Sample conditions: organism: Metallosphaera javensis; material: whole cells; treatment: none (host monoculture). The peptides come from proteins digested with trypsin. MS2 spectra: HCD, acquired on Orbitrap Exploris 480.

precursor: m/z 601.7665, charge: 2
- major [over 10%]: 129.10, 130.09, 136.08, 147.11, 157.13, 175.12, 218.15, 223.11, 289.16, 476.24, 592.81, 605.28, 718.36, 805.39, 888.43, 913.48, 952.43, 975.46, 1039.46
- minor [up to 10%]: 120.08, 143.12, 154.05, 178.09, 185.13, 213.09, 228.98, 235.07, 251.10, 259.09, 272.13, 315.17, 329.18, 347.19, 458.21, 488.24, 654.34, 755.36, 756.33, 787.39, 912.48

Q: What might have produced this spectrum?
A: YSM(+15.99)SLEEEAK
How sure: confident
Next best: -

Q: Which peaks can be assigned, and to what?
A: 136.08 = immonium Y, 805.39 = y7, 129.10 = y1-H2O, 147.11 = y1, 223.11 = a2, 218.15 = y2, 605.28 = y5, 1039.46 = y9, 888.43 = y8-CH4SO, 718.36 = y6, 975.46 = y9-CH4SO, 130.09 = y1-NH3, 952.43 = y8, 476.24 = y4, 251.10 = b2, 235.07 = int. SM(+15.99), 787.39 = y7-H2O, 347.19 = y3, 329.18 = y3-H2O, 259.09 = int. EE

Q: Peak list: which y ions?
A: y1, y2, y3, y4, y5, y6, y7, y8 and y9.

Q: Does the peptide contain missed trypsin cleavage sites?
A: The peptide contains none.

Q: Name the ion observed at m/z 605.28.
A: The ion y5 gives the peak at m/z 605.28; it corresponds to the last 5 residues (EEEAK), charge 1+.